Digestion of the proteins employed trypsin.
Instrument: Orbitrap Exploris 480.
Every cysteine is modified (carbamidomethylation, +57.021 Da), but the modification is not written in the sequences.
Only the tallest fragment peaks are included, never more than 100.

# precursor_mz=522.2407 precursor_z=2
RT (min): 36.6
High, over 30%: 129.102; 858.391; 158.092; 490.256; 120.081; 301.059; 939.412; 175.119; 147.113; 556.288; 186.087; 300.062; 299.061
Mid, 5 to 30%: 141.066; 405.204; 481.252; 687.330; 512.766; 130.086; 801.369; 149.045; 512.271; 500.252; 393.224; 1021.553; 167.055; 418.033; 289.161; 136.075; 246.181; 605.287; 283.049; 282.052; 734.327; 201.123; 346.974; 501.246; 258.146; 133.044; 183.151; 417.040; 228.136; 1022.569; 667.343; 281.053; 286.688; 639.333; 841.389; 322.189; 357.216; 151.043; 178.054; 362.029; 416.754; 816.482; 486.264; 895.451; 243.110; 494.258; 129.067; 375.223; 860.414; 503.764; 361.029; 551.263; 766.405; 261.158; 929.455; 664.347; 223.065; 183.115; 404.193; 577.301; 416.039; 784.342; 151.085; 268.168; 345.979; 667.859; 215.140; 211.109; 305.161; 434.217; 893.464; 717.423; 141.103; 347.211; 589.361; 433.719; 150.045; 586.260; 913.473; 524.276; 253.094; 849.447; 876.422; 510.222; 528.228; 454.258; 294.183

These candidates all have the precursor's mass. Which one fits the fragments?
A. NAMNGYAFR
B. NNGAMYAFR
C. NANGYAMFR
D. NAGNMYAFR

It is D, NAGNMYAFR. Looking at matched b and y ions, we get 6 for A, 5 for B, 5 for C and 9 for D.

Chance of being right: 0.99
Fragment assignments: y1 (175.119), y2 (322.189), y3 (393.224), y4 (556.288), y5 (687.330), y6 (801.369), y7 (858.391), b2 (186.087), b3 (243.110), y2-NH3 (305.161), y6-NH3 (784.342), a2 (158.092), immonium F (120.081), immonium Y (136.075)